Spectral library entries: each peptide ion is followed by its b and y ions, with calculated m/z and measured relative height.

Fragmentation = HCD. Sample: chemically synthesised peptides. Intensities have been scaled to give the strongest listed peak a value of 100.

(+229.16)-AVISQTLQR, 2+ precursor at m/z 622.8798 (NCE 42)
175.119 / 100 (y1)
301.207 / 88 (b1)
303.178 / 14 (y2)
400.276 / 85 (b2)
416.262 / 10 (y3)
513.360 / 54 (b3)
517.309 / 6 (y4)
600.392 / 28 (b4)
645.368 / 5 (y5)
728.450 / 27 (b5)
732.400 / 15 (y6)
829.498 / 19 (b6)
845.484 / 16 (y7)
942.582 / 3 (b7)
944.552 / 14 (y8)

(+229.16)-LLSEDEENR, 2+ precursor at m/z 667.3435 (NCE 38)
175.119 / 65 (y1)
289.162 / 100 (y2)
343.254 / 78 (b1)
418.204 / 21 (y3)
456.338 / 30 (b2)
543.370 / 12 (b3)
547.247 / 48 (y4)
662.274 / 10 (y5)
672.413 / 11 (b4)
787.440 / 33 (b5)
791.317 / 2 (y6)
878.349 / 10 (y7)
916.482 / 13 (b6)
991.433 / 13 (y8)
1045.525 / 7 (b7)

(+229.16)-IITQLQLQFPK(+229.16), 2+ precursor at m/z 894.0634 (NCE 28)
343.254 / 30 (b1)
376.276 / 8 (y1)
456.338 / 30 (b2)
473.328 / 100 (y2)
557.386 / 13 (b3)
620.397 / 32 (y3)
685.445 / 21 (b4)
748.456 / 18 (y4)
798.529 / 21 (b5)
861.540 / 19 (y5)
926.587 / 28 (b6)
989.598 / 16 (y6)
1039.671 / 18 (b7)
1102.682 / 10 (y7)
1167.730 / 27 (b8)
1230.741 / 8 (y8)
1314.798 / 34 (b9)
1331.788 / 18 (y9)
1444.873 / 12 (y10)

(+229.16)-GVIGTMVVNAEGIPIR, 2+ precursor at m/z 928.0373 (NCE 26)
175.119 / 39 (y1)
287.192 / 18 (b1)
385.256 / 48 (y3)
386.260 / 100 (b2)
498.340 / 9 (y4)
499.344 / 75 (b3)
555.361 / 80 (y5)
556.366 / 29 (b4)
657.413 / 29 (b5)
788.454 / 33 (b6)
869.484 / 25 (y8)
887.522 / 42 (b7)
968.552 / 29 (y9)
986.591 / 27 (b8)
1067.621 / 29 (y10)
1100.634 / 16 (b9)
1171.671 / 14 (b10)
1198.661 / 28 (y11)
1299.709 / 25 (y12)
1300.713 / 72 (b11)
1356.730 / 81 (y13)
1357.735 / 43 (b12)
1469.814 / 70 (y14)
1470.819 / 85 (b13)
1568.883 / 16 (y15)

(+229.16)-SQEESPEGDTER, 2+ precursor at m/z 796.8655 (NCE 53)
175.119 / 100 (y1)
304.162 / 13 (y2)
317.202 / 41 (b1)
405.209 / 49 (y3)
445.261 / 32 (b2)
520.236 / 1 (y4)
574.303 / 34 (b3)
577.258 / 9 (y5)
703.346 / 22 (b4)
790.378 / 8 (b5)
803.353 / 3 (y7)
890.385 / 2 (y8)

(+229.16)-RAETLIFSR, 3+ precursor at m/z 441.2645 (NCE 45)
175.119 / 100 (y1)
193.639 / 41 (b1++)
229.158 / 2 (b2++)
262.151 / 29 (y2)
293.679 / 41 (b3++)
344.203 / 34 (b4++)
386.271 / 7 (b1)
400.745 / 24 (b5++)
409.219 / 66 (y3)
457.308 / 7 (b2)
522.303 / 47 (y4)
586.351 / 14 (b3)
635.388 / 15 (y5)
687.399 / 20 (b4)
736.435 / 10 (y6)
800.483 / 18 (b5)
865.478 / 5 (y7)
913.567 / 3 (b6)
936.515 / 8 (y8)

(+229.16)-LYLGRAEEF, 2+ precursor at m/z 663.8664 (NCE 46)
166.086 / 27 (y1)
295.129 / 3 (y2)
326.158 / 4 (y5++)
343.254 / 79 (b1)
416.766 / 10 (b5++)
452.284 / 1 (b6++)
506.318 / 100 (b2)
516.806 / 2 (b7++)
619.402 / 40 (b3)
651.310 / 7 (y5)
676.423 / 26 (b4)
708.331 / 9 (y6)
821.415 / 7 (y7)
984.479 / 9 (y8)

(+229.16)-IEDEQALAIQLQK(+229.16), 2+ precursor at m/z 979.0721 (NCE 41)
343.254 / 51 (b1)
376.276 / 62 (y1)
472.297 / 37 (b2)
504.334 / 38 (y2)
587.324 / 100 (b3)
617.418 / 27 (y3)
716.366 / 42 (b4)
745.477 / 18 (y4)
844.425 / 62 (b5)
858.561 / 9 (y5)
915.462 / 67 (b6)
929.598 / 9 (y6)
1028.546 / 38 (b7)
1042.682 / 4 (y7)
1099.583 / 31 (b8)
1113.719 / 3 (y8)
1212.667 / 7 (b9)
1340.726 / 3 (b10)

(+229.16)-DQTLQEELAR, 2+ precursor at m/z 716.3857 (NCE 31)
175.119 / 67 (y1)
246.156 / 5 (y2)
345.197 / 54 (b1)
359.240 / 35 (y3)
473.256 / 24 (b2)
488.283 / 37 (y4)
574.303 / 29 (b3)
617.325 / 10 (y5)
687.387 / 55 (b4)
745.384 / 17 (y6)
815.446 / 46 (b5)
858.468 / 24 (y7)
944.489 / 62 (b6)
959.516 / 34 (y8)
1073.531 / 100 (b7)
1087.574 / 75 (y9)
1186.615 / 35 (b8)
1257.652 / 40 (b9)

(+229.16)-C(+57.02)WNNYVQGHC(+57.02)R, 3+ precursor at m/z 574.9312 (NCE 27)
175.119 / 9 (y1)
236.608 / 6 (y3++)
265.119 / 6 (y4++)
329.148 / 9 (y5++)
335.150 / 9 (y2)
378.682 / 15 (y6++)
390.201 / 6 (b1)
460.214 / 6 (y7++)
472.209 / 6 (y3)
529.230 / 52 (y4)
576.280 / 6 (b2)
657.289 / 100 (y5)
690.323 / 15 (b3)
694.822 / 3 (b9++)
756.357 / 45 (y6)
804.366 / 67 (b4)
919.420 / 6 (y7)
967.429 / 30 (b5)
1066.498 / 9 (b6)

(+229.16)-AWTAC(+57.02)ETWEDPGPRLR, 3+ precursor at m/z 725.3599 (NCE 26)
348.219 / 100 (y6++)
405.733 / 1 (y7++)
613.817 / 1 (y10++)
695.431 / 2 (y6)
948.445 / 2 (b6)
1000.480 / 1 (b15++)
1049.492 / 1 (b7)
1364.614 / 1 (b9)
1479.641 / 30 (b10)

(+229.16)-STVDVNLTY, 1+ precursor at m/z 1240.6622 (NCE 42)
317.202 / 29 (b1)
418.250 / 35 (b2)
517.318 / 13 (b3)
632.345 / 100 (b4)
731.414 / 6 (b5)
845.457 / 6 (b6)